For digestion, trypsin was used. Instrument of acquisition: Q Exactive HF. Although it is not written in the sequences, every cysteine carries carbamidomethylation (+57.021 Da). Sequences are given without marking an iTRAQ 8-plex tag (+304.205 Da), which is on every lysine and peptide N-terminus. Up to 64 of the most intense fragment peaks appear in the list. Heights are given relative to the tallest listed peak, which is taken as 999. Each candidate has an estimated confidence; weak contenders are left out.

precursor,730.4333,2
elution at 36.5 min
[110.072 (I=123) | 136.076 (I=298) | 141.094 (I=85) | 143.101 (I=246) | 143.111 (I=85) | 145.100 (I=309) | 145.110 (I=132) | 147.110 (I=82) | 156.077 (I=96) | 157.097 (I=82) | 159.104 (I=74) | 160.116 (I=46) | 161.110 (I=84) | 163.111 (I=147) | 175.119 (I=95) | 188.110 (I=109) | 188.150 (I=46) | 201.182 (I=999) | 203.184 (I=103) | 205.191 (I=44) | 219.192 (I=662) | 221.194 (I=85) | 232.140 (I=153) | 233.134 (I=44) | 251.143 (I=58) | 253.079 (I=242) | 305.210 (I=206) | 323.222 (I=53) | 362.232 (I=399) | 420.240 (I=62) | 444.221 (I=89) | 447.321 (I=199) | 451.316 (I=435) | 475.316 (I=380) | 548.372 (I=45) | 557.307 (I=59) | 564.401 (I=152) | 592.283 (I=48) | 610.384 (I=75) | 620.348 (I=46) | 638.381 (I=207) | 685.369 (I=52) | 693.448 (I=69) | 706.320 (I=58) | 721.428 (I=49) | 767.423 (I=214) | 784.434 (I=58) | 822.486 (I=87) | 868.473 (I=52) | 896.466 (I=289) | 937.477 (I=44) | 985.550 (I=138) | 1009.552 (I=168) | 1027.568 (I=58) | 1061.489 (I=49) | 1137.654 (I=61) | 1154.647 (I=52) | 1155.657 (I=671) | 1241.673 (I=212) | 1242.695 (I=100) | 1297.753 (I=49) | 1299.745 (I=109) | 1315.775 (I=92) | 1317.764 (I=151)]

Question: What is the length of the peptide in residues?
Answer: Its length is 7 residues.

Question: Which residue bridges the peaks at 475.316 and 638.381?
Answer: The residue mass of tyrosine (Y) is 163.063, which matches the gap of 163.065.

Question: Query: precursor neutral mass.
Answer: Evaluating 2 × (m/z − 1.00728) gives 1458.852 Da.

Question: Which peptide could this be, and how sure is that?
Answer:
#1 GLYEELK [0.99]

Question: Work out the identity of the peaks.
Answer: 451.32: y1; 362.23: b1; 475.32: b2; 136.08: imm Y; 896.47: b5; 767.42: b4; 638.38: b3; 305.21: cleaved tag; 447.32: a2; 1009.55: b6; 564.40: y2; 985.55: y5; 822.49: y4; 610.38: a3; 693.45: y3; 868.47: a5; 721.43: precursor-H2O^2+

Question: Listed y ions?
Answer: y1, y2, y3, y4 and y5.

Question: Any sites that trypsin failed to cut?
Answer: Zero.